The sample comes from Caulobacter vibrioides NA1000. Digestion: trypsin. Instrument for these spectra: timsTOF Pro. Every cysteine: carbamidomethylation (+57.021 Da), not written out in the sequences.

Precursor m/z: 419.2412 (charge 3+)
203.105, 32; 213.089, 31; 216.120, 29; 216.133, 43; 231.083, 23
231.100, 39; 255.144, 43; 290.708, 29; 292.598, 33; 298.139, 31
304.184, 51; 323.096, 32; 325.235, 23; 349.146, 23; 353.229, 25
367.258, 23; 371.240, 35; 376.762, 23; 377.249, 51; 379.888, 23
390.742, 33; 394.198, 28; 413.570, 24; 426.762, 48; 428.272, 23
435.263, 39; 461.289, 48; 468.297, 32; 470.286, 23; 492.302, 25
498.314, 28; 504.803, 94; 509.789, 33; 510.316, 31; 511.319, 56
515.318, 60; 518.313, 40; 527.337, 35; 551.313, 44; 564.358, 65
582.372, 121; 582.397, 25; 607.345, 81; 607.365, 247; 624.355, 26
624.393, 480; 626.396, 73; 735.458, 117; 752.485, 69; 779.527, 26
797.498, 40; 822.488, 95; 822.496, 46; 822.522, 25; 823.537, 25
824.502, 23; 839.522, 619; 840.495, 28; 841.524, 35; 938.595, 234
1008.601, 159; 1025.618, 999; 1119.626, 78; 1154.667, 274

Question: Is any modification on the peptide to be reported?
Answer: Negative.

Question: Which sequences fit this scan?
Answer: TESVSKPVRPR
Posterior probability: 99%
Competing matches: nothing close

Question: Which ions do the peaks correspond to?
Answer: 203.105: a2, 213.089: b2-H2O, 216.133: int SK, 231.100: b2, 255.144: y2-NH3, 304.184: y5-NH3^2+, 353.229: int PVR, 413.570: prec-NH3^3+, 428.272: y3, 461.289: y8-NH3^2+, 504.803: y9-NH3^2+, 510.316: y4-NH3, 527.337: y4, 607.365: y5-NH3, 624.393: y5, 735.458: y6-NH3, 752.485: y6, 822.496: y7-NH3, 839.522: y7, 938.595: y8, 1008.601: y9-NH3, 1025.618: y9, 1154.667: y10

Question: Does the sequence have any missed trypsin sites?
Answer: No missed sites.

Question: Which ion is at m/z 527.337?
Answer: m/z 527.337 is labelled y4, which refers to the last 4 residues (VRPR), charge 1+.

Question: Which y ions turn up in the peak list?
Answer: y3, y4, y5, y6, y7, y8, y9 and y10.

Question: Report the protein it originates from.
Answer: Bifunctional protein GlmU (glmU, B8GYT1), residues 2 to 12.